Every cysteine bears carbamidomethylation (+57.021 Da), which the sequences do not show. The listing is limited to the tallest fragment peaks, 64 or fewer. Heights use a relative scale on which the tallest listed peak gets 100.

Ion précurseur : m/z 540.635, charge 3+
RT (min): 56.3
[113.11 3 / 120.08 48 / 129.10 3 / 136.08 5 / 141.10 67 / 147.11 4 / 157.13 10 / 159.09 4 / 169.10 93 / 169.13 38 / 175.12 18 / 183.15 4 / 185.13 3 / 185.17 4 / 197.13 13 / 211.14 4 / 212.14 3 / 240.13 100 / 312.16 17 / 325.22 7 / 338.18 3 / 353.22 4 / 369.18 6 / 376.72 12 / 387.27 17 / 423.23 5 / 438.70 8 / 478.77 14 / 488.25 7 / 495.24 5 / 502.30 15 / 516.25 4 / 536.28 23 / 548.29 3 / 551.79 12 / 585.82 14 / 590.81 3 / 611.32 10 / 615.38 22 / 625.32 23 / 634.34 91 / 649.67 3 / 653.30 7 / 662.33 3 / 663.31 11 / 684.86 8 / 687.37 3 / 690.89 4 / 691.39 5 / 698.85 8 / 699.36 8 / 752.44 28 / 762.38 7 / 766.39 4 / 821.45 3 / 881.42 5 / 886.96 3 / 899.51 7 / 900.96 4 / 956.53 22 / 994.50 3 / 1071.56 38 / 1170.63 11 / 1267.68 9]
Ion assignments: y1 at 175.12, y3 at 387.27, y4 at 502.30, y5 at 615.38, y6 at 752.44, y6^2+ at 376.72, y7 at 899.51, y8 at 956.53, y8^2+ at 478.77, y9 at 1071.56, y9^2+ at 536.28, y10 at 1170.63, y10^2+ at 585.82, y11 at 1267.68, y11^2+ at 634.34, y12^2+ at 690.89, b2 at 169.10, b3 at 240.13, b4 at 353.22, a2 at 141.10, a3 at 212.14, a4 at 325.22, AL-28 internal at 157.13, PV-28 internal at 169.13, LP-28 internal at 183.15, AL internal at 185.13, PV internal at 197.13, LP internal at 211.14, PVD internal at 312.16, PVDG internal at 369.18, PVDGF internal at 516.25, PVDGFH internal at 653.30, imm(F) at 120.08, y12^2+ iso1 at 691.39
Assignment: [Delta:H(2)C(2)]-AAALPVDGFHIDLVR
Match probability: 0.85
Other contenders: none of these [0.15]
Mods: an acetaldehyde adduct on the N-terminus
Calculated monoisotopic mass: 1618.8831 Da
Share of listed intensity explained: 82%
Bond coverage: 12 of 14
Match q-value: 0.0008
From protein: 5-methyltetrahydropteroyltriglutamate--homocysteine methyltransferase (metE, Q0K0V6)
Protein positions: 250-264
Protein's organism: Cupriavidus necator

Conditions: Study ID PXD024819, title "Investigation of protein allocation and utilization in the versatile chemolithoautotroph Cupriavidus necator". Sample from Cupriavidus necator H16. Protease for the digest: trypsin. Note that the data were acquired on Q Exactive HF with HCD fragmentation.